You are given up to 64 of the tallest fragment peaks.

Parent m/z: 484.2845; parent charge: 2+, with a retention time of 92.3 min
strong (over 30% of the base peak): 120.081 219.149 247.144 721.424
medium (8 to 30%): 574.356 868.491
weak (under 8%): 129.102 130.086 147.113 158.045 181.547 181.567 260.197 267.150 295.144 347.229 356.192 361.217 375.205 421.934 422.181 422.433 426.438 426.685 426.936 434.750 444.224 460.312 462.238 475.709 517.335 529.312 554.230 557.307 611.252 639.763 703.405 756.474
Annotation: y1+ at 147.113, y2+ at 260.197, y3+ at 347.229, y4+ at 460.312, y5+ at 517.335, y6+ at 574.356, y7+ at 721.424, y7++ at 361.217, y8+ at 868.491, y8++ at 434.750, b2+ at 247.144, y1-H2O+ at 129.102, y1-NH3+ at 130.086, a2+ at 219.149, internal FF-CO at 267.150, internal FF at 295.144, internal FGGL at 375.205, immonium F at 120.081
Best candidate: VFFGGLSIK, almost certain
Mods: none
Chemical formula: C48H74N10O11
Theoretical neutral mass: 966.5539 Da
Intensity explained: 88%
Bond coverage: 8 of 8
Cleavage: one end was not made by the enzyme
Order taken from the database: none

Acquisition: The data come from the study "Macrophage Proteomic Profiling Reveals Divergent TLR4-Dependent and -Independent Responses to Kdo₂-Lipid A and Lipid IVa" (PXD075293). organism=Mus musculus. Immortalized mouse bone-marrow-derived macrophages were stimulated with hexa-acylated Kdo2-lipid A or tetra-acylated lipid IVa extracellularly, by transfection, or by Pam3CSK4 priming followed by transfection (non-canonical inflammasome stimulation), and profiled by label-free proteomics. These runs are a pilot comparing acyloxyacyl hydrolase (AOAH) knockout and wild-type macrophages under double stimulation with Kdo2-lipid A. The sample: strain: immortalized bone-marrow-derived macrophages (iBMDM); material: cells; genotype: wild type; treatment: Pam3CSK4 priming then transfected Kdo2-lipid A (double stimulation); time: 6 h priming then 24 h transfection. Digested with trypsin. The spectra come from LTQ Orbitrap Elite, and fragmentation was by HCD.